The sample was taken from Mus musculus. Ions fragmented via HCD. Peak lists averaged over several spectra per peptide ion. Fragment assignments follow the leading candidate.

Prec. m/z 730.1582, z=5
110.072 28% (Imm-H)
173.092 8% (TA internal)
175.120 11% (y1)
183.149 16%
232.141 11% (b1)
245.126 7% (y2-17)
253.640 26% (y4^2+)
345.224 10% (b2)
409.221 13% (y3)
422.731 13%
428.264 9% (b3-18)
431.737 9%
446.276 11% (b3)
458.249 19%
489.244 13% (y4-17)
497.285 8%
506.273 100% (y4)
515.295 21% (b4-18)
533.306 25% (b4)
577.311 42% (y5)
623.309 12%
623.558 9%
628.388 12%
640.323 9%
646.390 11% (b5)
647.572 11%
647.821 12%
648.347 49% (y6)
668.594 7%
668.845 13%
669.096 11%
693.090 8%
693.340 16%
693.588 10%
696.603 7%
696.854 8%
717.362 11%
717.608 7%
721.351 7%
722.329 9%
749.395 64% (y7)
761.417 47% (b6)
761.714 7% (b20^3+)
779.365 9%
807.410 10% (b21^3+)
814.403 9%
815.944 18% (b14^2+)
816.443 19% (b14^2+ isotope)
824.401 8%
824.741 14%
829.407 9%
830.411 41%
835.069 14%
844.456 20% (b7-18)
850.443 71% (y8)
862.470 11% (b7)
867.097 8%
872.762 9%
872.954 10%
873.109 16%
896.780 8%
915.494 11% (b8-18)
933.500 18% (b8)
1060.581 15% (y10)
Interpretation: [+144.1021]-SLTSLDTALAELRDNHSQADHS[+79.9663]PLTTAAPFSR, 80% / [+144.1021]-SLTSLDTALAELRDNHS[+79.9663]QADHSPLTTAAPFSR, 15%
The peaks do not settle the modification site.
Protein match: SH3 domain-binding protein 1 (Sh3bp1, P55194)